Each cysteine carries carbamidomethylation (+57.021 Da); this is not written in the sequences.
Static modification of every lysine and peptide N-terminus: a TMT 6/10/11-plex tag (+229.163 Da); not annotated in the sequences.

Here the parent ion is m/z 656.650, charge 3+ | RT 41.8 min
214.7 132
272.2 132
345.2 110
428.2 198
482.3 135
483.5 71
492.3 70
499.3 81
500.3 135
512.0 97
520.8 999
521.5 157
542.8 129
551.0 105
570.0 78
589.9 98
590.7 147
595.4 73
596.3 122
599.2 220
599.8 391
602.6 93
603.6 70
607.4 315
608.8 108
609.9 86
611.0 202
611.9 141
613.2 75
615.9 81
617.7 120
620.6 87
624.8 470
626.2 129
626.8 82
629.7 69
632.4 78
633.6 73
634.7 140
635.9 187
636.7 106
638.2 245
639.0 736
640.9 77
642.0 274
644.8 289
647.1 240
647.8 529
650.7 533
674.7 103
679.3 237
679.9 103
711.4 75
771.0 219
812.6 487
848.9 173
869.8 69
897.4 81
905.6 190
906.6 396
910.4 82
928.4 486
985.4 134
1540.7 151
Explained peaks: y(2) +PR 272.2; y(3) +R 428.2; y(3) 2+ 214.7; y(9) 2+ 492.3; y(10) 2+ +G 520.8; y(12) 2+ +TE 635.9; y(13) 2+ +S 679.3; y(15) 2+ +HE 812.6; b(1) +D 345.2; b(2) +H 482.3; b(6) 928.4; b(7) +G 985.4; b(9) 2+ +PG 570.0; b(10) 2+ +T 620.6; b(13) +GQD 1540.7; b(13) 2+ 771.0; b(14) 2+ +R 848.9; b(15) 2+ +P 897.4; y(6)-NH3 711.4; y(12)-H2O 2+ 626.8; b(6)-H2O 910.4; precursor-H2O 3+ 650.7
Best candidate: DHESTEGPGTGQDRPR
P(correct): 0.99
Modified residues: only the fixed ones; Elemental formula: C76[13C]4H127N26[15N]O31; Backbone bonds with an ion: 11 of 15; Species: Rattus norvegicus; Precursor neutral mass: 1966.928 Da; Order not shown by the fragments: T5-E6, P8-G9, G11-D13

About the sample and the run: Taxonomy: Rattus norvegicus. The sample: strain: Han Wistar (RjHan:WI); time: 12 weeks on diet; diet: CDAA and CSAA animals mixed in one TMT plex. Proteolysis was carried out with trypsin. Instrument: Orbitrap Fusion Lumos (fragmentation by CID). The fragment scans are low resolution (about ±0.5 m/z).